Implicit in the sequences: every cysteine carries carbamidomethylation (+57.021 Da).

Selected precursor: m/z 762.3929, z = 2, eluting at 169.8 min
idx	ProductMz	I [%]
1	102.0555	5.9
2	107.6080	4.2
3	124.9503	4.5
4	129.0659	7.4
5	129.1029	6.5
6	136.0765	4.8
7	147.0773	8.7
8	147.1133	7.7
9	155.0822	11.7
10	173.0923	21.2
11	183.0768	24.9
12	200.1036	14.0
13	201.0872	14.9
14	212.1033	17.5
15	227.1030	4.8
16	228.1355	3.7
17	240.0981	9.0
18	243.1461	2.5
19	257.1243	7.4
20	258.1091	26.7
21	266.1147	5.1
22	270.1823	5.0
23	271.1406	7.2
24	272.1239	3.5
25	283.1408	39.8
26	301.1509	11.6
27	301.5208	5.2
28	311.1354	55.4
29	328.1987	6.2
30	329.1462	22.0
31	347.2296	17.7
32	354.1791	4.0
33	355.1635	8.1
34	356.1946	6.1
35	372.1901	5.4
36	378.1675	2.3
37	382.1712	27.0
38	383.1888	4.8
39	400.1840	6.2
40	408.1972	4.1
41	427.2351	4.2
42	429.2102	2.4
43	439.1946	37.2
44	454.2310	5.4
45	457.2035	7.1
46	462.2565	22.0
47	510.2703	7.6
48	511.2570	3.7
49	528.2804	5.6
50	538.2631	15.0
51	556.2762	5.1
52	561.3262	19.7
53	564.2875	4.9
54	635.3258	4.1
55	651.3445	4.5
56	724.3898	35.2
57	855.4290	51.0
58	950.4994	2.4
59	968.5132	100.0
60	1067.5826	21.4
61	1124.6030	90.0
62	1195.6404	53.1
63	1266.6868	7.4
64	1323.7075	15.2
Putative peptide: EAGAAGVLMYVDSLK, 99%
Modifications: none
Cleavages seen: 12 of 14
Source protein: Transferrin receptor protein 1 (TFRC, A0A8V0YJE5)
Species: Gallus gallus
Fragment ions: 102.0555 (a1) | 129.0659 (int. AG) | 129.1029 (y1-H2O) | 136.0765 (immonium Y) | 147.1133 (y1) | 173.0923 (a2) | 183.0768 (b2-H2O) | 200.1036 (int. AGA) | 201.0872 (b2) | 228.1355 (int. AGV) | 240.0981 (b3-H2O) | 257.1243 (int. GAAG) | 258.1091 (b3) | 270.1823 (int. GVL) | 271.1406 (int. AGAA) | 301.1509 (a4) | 311.1354 (b4-H2O) | 329.1462 (b4) | 347.2296 (y3) | 372.1901 (a5) | 378.1675 (int. YVD) | 382.1712 (b5-H2O) | 400.1840 (b5) | 408.1972 (int. LMY) | 429.2102 (a6) | 439.1946 (b6-H2O) | 457.2035 (b6) | 462.2565 (y4) | 528.2804 (a7) | 538.2631 (b7-H2O) | 556.2762 (b7) | 561.3262 (y5) | 651.3445 (b8-H2O) | 724.3898 (y6) | 855.4290 (y7) | 950.4994 (y8-H2O) | 968.5132 (y8) | 1067.5826 (y9) | 1124.6030 (y10) | 1195.6404 (y11) | 1266.6868 (y12) | 1323.7075 (y13)

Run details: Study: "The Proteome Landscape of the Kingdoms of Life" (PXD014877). Conditions of this sample: organism: Gallus gallus; fraction: high-pH fraction 7. Proteins were digested with trypsin. Spectra were acquired by HCD fragmentation; the instrument was Q Exactive.